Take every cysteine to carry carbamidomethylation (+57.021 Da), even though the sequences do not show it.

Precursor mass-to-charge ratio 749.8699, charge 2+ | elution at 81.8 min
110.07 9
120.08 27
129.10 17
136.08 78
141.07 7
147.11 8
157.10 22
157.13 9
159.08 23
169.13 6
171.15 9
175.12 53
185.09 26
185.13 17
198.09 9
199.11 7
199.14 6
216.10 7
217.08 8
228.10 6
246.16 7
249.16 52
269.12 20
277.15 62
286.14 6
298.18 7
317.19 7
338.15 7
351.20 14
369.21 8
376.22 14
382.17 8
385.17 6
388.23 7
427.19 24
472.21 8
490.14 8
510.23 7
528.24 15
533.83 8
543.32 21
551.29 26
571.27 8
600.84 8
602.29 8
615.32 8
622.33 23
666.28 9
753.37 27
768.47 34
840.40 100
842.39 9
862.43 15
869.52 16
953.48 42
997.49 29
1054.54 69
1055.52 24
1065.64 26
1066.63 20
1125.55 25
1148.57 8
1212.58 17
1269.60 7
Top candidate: AGTGSATLSMAYAAAR
Match confidence: 99%
Modified residues: none
Theoretical neutral mass: 1497.7246 Da
Mass error: +0.4 ppm
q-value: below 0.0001
Protein: malate dehydrogenase (LOC100814078, C6TGD9)
Protein positions: 308-323
Taxon: Glycine max
Observed mass: 1497.725 Da
Annotated peaks:
110.07 9 unassigned
120.08 27 unassigned
129.10 17 unassigned
136.08 78 imm(Y)
141.07 7 int(GT-H2O)
147.11 8 unassigned
157.10 22 unassigned
157.13 9 unassigned
159.08 23 int(GT)
169.13 6 unassigned
171.15 9 unassigned
175.12 53 y1
185.09 26 unassigned
185.13 17 unassigned
198.09 9 int(GTG-H2O)
199.11 7 unassigned
199.14 6 unassigned
216.10 7 int(GTG)
217.08 8 unassigned
228.10 6 unassigned
246.16 7 y2
249.16 52 unassigned
269.12 20 b4-H2O
277.15 62 unassigned
286.14 6 unassigned
298.18 7 unassigned
317.19 7 y3
338.15 7 unassigned
351.20 14 unassigned
369.21 8 unassigned
376.22 14 unassigned
382.17 8 unassigned
385.17 6 unassigned
388.23 7 y4
427.19 24 b6-H2O
472.21 8 unassigned
490.14 8 unassigned
510.23 7 unassigned
528.24 15 b7-H2O
533.83 8 unassigned
543.32 21 unassigned
551.29 26 y5
571.27 8 unassigned
600.84 8 unassigned
602.29 8 unassigned
615.32 8 unassigned
622.33 23 y6
666.28 9 unassigned
753.37 27 y7
768.47 34 unassigned
840.40 100 y8
842.39 9 unassigned
862.43 15 unassigned
869.52 16 unassigned
953.48 42 y9
997.49 29 unassigned
1054.54 69 y10
1055.52 24 unassigned
1065.64 26 unassigned
1066.63 20 unassigned
1125.55 25 y11
1148.57 8 unassigned
1212.58 17 unassigned
1269.60 7 y13
Probable co-eluting peptide: IYVVTDSGDDDPVTPKPGTLR, 3+, precursor 749.05. Ions: b2 277.15, b3 376.22, y5 543.32, y7 768.47, y8 869.52, y10 1065.64

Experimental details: The sample was taken from Glycine max. Experimental condition: material: leaf; setting: growth chamber, vermiculite; time: 28 days after planting. Digest: trypsin. Source instrument: Q Exactive HF.